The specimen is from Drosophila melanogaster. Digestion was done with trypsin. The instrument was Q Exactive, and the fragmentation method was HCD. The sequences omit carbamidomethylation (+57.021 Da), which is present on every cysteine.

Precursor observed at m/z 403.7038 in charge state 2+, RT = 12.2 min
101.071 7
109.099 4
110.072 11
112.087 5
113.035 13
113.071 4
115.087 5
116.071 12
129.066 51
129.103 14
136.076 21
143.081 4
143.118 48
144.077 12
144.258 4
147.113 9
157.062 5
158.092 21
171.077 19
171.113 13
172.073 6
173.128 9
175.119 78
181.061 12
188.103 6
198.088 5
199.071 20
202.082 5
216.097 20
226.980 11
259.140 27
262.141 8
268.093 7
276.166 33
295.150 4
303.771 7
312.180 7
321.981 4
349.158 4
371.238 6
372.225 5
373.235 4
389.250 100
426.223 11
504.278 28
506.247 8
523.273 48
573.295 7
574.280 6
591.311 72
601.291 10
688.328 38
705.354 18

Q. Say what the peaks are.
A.
175.12: y1
276.17: y2
389.25: y3
504.28: y4
591.31: y5
705.35: y6
216.10: b2
158.09: y1-NH3
259.14: y2-NH3
371.24: y3-H2O
372.23: y3-NH3
573.30: y5-H2O
574.28: y5-NH3
688.33: y6-NH3
198.09: b2-H2O
199.07: b2-NH3
188.10: a2
202.08: int. NS
112.09: imm. R-NH3

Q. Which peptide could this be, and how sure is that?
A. TNSDLTR
Confidence: 0.99

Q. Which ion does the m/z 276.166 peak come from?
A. m/z: 276.166 | Ion: y2 | Description: the last 2 residues (TR), charge 1+

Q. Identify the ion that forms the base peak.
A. m/z 389.250 is identified as y3, representing the last 3 residues (LTR), charge 1+.

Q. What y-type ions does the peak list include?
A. y1, y2, y3, y4, y5 and y6.

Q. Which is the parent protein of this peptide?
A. NADH-ubiquinone oxidoreductase 75 kDa subunit, mitochondrial (ND-75, Q94511), residues 114 to 120 (shared; other genes: 1).